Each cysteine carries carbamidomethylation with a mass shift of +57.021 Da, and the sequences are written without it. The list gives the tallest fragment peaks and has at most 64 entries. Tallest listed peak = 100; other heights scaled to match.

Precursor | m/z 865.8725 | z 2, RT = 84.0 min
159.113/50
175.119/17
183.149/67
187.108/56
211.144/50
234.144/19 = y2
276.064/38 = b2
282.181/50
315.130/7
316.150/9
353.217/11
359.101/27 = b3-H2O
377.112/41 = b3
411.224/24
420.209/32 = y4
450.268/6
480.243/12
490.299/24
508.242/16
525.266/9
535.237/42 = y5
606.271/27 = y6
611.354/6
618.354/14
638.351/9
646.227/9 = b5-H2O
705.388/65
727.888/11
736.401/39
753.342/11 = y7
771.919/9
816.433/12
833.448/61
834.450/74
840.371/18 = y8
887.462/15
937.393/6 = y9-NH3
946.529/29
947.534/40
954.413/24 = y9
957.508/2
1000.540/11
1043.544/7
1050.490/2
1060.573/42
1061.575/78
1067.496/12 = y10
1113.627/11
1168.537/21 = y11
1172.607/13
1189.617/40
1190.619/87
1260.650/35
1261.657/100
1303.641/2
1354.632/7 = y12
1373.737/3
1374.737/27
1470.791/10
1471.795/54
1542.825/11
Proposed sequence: CDTWTINSFADGESK
Confidence: very strong
Molecular formula: C73H107N19O28S
Calculated mass: 1729.7254 Da
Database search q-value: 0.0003

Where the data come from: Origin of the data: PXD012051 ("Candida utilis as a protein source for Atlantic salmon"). Sample organism: Salmo salar. The sample: material: blood plasma. Enzyme: trypsin. Spectra from Q Exactive.